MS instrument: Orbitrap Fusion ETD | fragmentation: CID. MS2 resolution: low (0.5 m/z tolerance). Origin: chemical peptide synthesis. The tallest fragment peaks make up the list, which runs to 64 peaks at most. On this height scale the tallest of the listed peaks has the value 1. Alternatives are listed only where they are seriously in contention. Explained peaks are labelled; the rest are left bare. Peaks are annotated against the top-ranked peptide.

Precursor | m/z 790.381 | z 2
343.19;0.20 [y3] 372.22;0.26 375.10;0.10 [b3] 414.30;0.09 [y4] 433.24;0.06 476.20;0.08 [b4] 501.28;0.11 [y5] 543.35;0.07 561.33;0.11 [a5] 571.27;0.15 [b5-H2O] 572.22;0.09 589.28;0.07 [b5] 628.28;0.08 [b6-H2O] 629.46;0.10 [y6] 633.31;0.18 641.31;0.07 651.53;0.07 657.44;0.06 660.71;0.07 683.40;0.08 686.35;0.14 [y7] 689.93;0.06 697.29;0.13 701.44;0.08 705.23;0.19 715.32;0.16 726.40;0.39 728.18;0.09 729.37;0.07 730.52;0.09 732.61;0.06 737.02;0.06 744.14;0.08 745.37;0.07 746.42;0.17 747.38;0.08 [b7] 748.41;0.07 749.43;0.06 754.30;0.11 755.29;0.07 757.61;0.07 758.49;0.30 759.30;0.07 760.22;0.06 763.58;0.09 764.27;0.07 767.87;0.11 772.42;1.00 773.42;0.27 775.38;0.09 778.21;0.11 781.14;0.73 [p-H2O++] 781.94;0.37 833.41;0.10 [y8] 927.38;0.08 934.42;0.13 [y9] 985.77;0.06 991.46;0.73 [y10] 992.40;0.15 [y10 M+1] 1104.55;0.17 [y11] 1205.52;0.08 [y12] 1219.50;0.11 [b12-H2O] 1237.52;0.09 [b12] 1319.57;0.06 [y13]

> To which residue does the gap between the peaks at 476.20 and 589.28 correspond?
Gap: 113.08 | Match: leucine or isoleucine (L/I) | Residue mass: 113.08

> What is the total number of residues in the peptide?
A total of 15 residues.

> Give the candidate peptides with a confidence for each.
* PYNTLGTM(ox)GQSAPAR	0.99

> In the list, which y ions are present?
y3, y4, y5, y6, y7, y8, y9, y10, y11, y12 and y13.

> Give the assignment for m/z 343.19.
The signal at m/z 343.19 is annotated y3: the last 3 residues (PAR), charge 1+.

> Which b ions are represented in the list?
b3, b4, b5, b7 and b12.